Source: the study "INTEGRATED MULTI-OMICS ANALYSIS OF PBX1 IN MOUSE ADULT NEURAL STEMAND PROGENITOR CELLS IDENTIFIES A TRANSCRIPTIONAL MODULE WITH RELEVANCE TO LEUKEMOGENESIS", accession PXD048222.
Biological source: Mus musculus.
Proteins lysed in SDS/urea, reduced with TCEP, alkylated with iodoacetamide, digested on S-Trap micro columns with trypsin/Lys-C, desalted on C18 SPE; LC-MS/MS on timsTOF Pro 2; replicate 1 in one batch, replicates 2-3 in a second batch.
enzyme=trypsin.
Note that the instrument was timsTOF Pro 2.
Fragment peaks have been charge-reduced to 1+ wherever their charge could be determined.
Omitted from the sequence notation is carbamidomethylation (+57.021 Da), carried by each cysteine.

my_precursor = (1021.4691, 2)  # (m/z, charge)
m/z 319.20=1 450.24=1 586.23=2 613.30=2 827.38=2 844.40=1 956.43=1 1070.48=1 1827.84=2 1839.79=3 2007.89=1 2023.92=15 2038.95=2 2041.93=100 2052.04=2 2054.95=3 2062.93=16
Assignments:
- 319.20: y3 +ATK
- 450.24: y4 +M
- 613.30: y5 +Y
- 956.43: y8 +EDV
- 1070.48: y9 +N
- 844.40: b8
- 586.23: b6-NH3
- 2041.93: prec
First choice: QSCGGLQLQNEDVYMATK (confidence 90%)
Theoretical neutral mass: 2040.9245 Da
Mass error: -0.4 ppm
Bond coverage: 6 of 17
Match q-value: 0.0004
Observed mass: 2040.924 Da